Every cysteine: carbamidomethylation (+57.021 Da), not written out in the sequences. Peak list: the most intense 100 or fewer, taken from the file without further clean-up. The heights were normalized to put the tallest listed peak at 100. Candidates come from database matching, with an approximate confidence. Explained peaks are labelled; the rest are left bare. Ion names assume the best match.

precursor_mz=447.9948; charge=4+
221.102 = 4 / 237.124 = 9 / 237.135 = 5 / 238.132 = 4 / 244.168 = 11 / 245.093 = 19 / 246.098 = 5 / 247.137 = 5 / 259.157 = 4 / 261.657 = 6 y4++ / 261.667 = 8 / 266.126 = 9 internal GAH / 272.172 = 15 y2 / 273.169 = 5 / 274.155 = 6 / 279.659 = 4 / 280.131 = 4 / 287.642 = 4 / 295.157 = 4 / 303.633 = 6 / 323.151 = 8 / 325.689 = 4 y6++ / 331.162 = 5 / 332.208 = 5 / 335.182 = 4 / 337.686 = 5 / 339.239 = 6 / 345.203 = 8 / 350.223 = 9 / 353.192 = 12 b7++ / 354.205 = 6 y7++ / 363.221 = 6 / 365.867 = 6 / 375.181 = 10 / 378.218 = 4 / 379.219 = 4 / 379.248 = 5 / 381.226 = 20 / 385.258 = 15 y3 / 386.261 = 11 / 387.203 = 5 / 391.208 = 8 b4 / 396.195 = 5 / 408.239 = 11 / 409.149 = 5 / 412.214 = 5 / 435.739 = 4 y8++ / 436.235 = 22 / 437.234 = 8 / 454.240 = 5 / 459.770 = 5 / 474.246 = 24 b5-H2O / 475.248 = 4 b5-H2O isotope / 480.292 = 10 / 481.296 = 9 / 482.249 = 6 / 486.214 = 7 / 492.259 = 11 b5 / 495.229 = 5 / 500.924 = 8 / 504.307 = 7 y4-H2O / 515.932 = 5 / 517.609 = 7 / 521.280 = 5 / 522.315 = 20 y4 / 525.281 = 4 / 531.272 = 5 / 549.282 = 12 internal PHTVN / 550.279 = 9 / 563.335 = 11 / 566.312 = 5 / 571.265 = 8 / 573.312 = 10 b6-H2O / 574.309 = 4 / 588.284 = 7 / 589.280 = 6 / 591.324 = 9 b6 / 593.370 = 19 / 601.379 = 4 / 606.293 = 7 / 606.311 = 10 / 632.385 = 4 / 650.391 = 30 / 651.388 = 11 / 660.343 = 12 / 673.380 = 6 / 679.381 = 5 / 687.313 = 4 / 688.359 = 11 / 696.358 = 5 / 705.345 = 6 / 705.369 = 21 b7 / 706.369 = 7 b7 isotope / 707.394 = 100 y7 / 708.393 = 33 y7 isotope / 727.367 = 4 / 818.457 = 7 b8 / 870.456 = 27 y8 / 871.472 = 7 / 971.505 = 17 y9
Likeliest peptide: VGPHTVNITYGGAHIPR (prob. 99%)
Molecular formula: C80H125N25O22
Precursor mass error: +3.9 ppm
Share of listed intensity explained: 41%
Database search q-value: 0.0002
Precursor neutral mass: 1787.950 Da
Order taken from the database: V1-H4, G12-A13, P16-R17

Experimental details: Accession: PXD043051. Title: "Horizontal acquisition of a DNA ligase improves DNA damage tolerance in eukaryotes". Derived from Adineta vaga. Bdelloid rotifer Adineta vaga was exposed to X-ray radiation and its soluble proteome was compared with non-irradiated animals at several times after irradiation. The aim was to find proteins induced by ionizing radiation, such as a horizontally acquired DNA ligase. Conditions of this sample: material: whole animal soluble protein extract. Proteolytic enzyme: trypsin. Note that the instrument was timsTOF Pro.